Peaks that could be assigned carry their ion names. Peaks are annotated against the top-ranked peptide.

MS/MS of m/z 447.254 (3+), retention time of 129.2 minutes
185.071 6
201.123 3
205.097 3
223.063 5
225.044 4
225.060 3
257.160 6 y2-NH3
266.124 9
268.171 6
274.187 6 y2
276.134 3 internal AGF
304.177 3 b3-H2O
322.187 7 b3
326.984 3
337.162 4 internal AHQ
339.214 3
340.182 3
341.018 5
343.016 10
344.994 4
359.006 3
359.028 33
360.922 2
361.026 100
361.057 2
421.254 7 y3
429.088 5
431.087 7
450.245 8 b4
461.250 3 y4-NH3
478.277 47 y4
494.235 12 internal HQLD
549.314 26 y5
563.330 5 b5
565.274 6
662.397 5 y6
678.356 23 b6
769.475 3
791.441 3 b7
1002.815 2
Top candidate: LAHQLDLAGFVR
ID confidence: 0.99
Alternatives: n/a
PTMs: none | Elemental formula: C61H98N18O16 | Calculated mass: 1338.7408 Da | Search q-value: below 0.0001 | Order taken from the database: L1-H3, V11-R12

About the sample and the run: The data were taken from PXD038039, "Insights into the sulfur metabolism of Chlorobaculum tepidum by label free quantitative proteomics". The origin of the sample is Chlorobaculum tepidum TLS. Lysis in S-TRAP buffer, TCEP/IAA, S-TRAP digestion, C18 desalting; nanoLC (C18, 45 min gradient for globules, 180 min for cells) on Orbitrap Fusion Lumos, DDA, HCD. Experimental condition: material: whole cell lysate; time: 40 hours post incubation. The peptides come from proteins digested with trypsin. Note that fragmentation was by HCD.